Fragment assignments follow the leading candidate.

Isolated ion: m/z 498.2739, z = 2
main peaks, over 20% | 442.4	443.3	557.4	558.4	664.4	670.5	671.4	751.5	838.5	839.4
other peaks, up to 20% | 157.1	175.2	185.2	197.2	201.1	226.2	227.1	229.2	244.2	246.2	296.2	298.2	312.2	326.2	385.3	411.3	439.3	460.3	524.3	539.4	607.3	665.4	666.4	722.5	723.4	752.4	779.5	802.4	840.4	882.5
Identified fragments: 442.4 is y4 | 557.4 is y5 | 670.5 is y6 | 443.3 is y4 13C | 558.4 is y5 13C | 671.4 is y6 13C | 246.2 is y2 | 411.3 is a4 | 298.2 is a3 | 326.2 is b3 | 227.1 is b2 | 229.2 is y2-NH3 | 539.4 is y5-H2O | 385.3 is y7++ | 439.3 is b4
Assignment: [Gln->pyro-Glu]-QDVIDPVVK 0.99
Precursor error: -0.3 ppm; Explained intensity: 52%; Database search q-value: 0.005; Precursor neutral mass: 994.533 Da; Order not fixed by the main ion series: Q1-D2, P6-V7, V8-K9

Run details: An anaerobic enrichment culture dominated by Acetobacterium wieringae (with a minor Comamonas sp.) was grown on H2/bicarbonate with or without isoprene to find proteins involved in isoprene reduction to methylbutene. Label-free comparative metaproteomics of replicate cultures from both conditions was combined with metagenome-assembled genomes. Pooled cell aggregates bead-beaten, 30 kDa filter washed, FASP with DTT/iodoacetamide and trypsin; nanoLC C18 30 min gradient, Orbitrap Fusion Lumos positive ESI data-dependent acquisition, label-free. Proteolytic enzyme: trypsin. The mass spectrometer used was Orbitrap Fusion Lumos, with HCD as the fragmentation method. Fragment masses are of low resolution, good to about 0.5 m/z.